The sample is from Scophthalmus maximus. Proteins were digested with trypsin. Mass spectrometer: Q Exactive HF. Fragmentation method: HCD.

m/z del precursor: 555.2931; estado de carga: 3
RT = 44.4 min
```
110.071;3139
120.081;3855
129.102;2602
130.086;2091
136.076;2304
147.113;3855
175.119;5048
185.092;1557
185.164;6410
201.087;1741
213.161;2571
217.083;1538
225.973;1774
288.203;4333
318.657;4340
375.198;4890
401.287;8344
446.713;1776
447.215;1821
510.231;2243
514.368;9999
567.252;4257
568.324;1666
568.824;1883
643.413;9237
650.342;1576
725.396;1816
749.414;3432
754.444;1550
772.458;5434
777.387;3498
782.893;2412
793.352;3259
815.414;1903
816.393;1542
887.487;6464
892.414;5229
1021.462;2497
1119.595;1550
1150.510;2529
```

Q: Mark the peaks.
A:
y1	175.119
y2	288.203
y3	401.287
y4	514.368
y5	643.413
y6	772.458
y7	887.487
y14 2+	782.893
b5	510.231
b6	567.252
b8	777.387
b9	892.414
b9 2+	446.713
b10	1021.462
b11	1150.510
y6-H2O	754.444
y10-H2O 2+	568.824
H immonium	110.071
b9 2+ 13C	447.215

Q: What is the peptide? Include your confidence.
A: VSAHDGPLDEELLLR
Chance of being right: 99%
Other contenders: nothing close